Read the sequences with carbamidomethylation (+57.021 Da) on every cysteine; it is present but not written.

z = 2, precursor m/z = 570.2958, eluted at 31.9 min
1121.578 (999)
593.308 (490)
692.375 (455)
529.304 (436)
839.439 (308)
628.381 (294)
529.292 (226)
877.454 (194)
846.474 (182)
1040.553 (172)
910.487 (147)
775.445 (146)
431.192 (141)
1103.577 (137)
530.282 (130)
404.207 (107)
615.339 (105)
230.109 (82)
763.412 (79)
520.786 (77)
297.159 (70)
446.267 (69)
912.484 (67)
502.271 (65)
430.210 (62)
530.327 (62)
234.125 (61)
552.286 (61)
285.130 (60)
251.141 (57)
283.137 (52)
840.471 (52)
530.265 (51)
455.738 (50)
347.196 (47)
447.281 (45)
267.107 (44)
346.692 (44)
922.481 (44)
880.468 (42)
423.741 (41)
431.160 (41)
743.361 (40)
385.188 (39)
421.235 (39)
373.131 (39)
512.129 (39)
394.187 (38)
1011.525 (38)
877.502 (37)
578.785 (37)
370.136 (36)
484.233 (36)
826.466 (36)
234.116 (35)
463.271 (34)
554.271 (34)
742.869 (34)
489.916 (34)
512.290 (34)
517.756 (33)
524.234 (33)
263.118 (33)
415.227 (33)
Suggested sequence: QTAFVM[Oxidation]LTGR, probability 99%
Modifications: oxidation on M6 | Molecular formula: C49H82N14O15S | Mass error: -3.0 ppm | Bond coverage: 6 of 9 | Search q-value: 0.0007 | Order not fixed by the main ion series: L7-R10
Ion assignments:
1121.578 (999) "unknown"
593.308 (490) "y5"
692.375 (455) "y6"
529.304 (436) "y5-CH4SO"
839.439 (308) "y7"
628.381 (294) "unknown"
529.292 (226) "unknown"
877.454 (194) "unknown"
846.474 (182) "unknown"
1040.553 (172) "unknown"
910.487 (147) "y8"
775.445 (146) "y7-CH4SO"
431.192 (141) "b4-NH3"
1103.577 (137) "unknown"
530.282 (130) "unknown"
404.207 (107) "unknown"
615.339 (105) "unknown"
230.109 (82) "b2"
763.412 (79) "unknown"
520.786 (77) "unknown"
297.159 (70) "y5^2"
446.267 (69) "y4"
912.484 (67) "unknown"
502.271 (65) "unknown"
430.210 (62) "b4-H2O"
530.327 (62) "unknown"
234.125 (61) "unknown"
552.286 (61) "unknown"
285.130 (60) "unknown"
251.141 (57) "unknown"
283.137 (52) "b3-H2O"
840.471 (52) "unknown"
530.265 (51) "b5-NH3"
455.738 (50) "y8^2"
347.196 (47) "unknown"
447.281 (45) "unknown"
267.107 (44) "unknown"
346.692 (44) "y6^2"
922.481 (44) "unknown"
880.468 (42) "unknown"
423.741 (41) "y8-CH4SO^2"
431.160 (41) "unknown"
743.361 (40) "unknown"
385.188 (39) "unknown"
421.235 (39) "unknown"
373.131 (39) "unknown"
512.129 (39) "unknown"
394.187 (38) "unknown"
1011.525 (38) "y9"
877.502 (37) "unknown"
578.785 (37) "unknown"
370.136 (36) "unknown"
484.233 (36) "unknown"
826.466 (36) "unknown"
234.116 (35) "unknown"
463.271 (34) "unknown"
554.271 (34) "unknown"
742.869 (34) "unknown"
489.916 (34) "unknown"
512.290 (34) "unknown"
517.756 (33) "unknown"
524.234 (33) "unknown"
263.118 (33) "unknown"
415.227 (33) "unknown"

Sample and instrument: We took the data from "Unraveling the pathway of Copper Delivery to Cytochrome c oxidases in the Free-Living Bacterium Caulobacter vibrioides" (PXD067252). organism=Caulobacter vibrioides NA1000. Sample conditions: strain: NA1000; material: whole cells. Digested with trypsin. These spectra were measured on timsTOF Pro.